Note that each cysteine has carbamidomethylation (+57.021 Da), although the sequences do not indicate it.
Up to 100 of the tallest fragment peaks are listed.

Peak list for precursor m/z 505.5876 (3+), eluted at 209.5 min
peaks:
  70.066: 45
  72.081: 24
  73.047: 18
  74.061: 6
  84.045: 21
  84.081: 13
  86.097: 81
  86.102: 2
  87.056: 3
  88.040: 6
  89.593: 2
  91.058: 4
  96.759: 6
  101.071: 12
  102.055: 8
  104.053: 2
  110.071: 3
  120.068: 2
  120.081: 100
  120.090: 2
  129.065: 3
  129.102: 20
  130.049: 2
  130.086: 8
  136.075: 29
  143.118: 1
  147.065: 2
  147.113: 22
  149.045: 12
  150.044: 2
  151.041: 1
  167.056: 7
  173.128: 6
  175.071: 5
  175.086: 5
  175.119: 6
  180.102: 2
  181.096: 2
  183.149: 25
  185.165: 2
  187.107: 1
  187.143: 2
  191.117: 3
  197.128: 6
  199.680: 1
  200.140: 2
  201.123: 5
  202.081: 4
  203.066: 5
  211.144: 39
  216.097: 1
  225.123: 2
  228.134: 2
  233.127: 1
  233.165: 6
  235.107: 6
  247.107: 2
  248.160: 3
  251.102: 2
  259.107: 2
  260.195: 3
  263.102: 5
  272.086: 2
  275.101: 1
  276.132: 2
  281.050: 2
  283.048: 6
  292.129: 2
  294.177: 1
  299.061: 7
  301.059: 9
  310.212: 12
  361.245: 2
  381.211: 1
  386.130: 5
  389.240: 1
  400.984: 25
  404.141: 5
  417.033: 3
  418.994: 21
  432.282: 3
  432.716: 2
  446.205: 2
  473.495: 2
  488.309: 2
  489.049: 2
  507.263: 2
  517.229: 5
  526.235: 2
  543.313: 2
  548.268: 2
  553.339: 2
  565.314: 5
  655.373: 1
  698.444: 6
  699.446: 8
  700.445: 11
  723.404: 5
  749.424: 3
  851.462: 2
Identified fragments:
mz,ion
147.113,y1
74.061,y1 2+
260.195,y2
361.245,y3
432.282,y4
723.404,y6
851.462,y7
203.066,b2
404.141,b4
517.229,b5
129.102,y1-H2O
130.086,y1-NH3
543.313,y5-NH3
272.086,b3-H2O
386.130,b4-H2O
88.040,a1
175.071,a2
84.045,imm Q-NH3
84.081,imm K-NH3
86.097,imm L/I
87.056,imm N
101.071,imm Q
120.081,imm F
136.075,imm Y
Best hit: DSSNIFQYQATIK
ID confidence: high
Calculated monoisotopic mass: 1513.7413 Da | Error: -0.2 ppm | Matched intensity: 46% | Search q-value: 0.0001 | Protein: glutamate carboxypeptidase II (TRIADDRAFT_64334, B3SAI0) | Position in protein: 62-74 | Neutral mass: 1513.741 Da | Residues whose order the peaks leave open: D1-S2, S3-N4, Y8-Q9

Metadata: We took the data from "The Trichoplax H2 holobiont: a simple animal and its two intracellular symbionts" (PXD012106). Sample origin: Trichoplax sp. H2. The sample: material: whole animals. Protease: trypsin. Precursors were fragmented using HCD; instrument: Q Exactive.